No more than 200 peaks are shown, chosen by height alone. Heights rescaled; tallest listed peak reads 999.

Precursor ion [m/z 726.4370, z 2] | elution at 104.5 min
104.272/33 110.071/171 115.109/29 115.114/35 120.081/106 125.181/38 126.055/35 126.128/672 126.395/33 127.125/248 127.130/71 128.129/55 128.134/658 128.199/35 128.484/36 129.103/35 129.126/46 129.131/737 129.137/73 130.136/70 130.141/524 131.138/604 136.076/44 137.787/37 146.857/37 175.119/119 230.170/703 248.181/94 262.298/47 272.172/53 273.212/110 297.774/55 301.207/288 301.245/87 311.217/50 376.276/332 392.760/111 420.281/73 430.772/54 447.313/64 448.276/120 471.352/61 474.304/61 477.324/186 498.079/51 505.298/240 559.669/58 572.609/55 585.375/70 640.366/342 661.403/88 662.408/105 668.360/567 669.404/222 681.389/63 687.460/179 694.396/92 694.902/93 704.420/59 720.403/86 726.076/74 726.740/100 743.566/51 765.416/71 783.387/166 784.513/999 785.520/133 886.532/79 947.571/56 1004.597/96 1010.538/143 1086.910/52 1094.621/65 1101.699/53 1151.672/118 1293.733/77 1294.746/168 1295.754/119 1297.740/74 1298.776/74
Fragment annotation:
- imm(F), 120.081
- reporter, 126.128
- reporter, 127.125
- reporter, 127.130
- reporter, 128.129
- reporter, 128.134
- reporter, 129.126
- reporter, 129.131
- reporter, 129.137
- reporter, 130.136
- reporter, 130.141
- reporter, 131.138
- imm(Y), 136.076
- intact tag, 230.170
- a1, 273.212
- b1, 301.207
- y1, 376.276
- y5²⁺, 392.760
- a2, 420.281
- b2, 448.276
- y2, 477.324
- b3, 505.298
- a4, 640.366
- b4, 668.360
- y4, 687.460
- b5, 765.416
- y5, 784.513
- y5 13C, 785.520
- y6, 947.571
- y7, 1004.597
- y8, 1151.672
Proposed peptide: (tmt)-AFGYPPLTK(tmt)
Posterior probability: 99%
Other contenders: none
Mods: a TMT 6/10/11-plex tag on the N-terminus and a TMT 6/10/11-plex tag on K9; Elemental formula: C65[13C]8H112N12[15N]2O16; Share of listed intensity explained: 70%; Backbone bonds with an ion: 7 of 8; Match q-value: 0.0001; Protein match: Aminotransferase class I/classII large domain-containing protein (KYAT1, A0ABI8AII4); Residues: 100-108; Species: Felis catus; Stretches of unproven order: P6-L7

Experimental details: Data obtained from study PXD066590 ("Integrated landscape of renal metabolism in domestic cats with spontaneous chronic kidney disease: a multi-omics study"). Derived from Felis catus. Sample conditions: material: kidney medulla. The digest was prepared with trypsin. These spectra were measured on Orbitrap Fusion Lumos.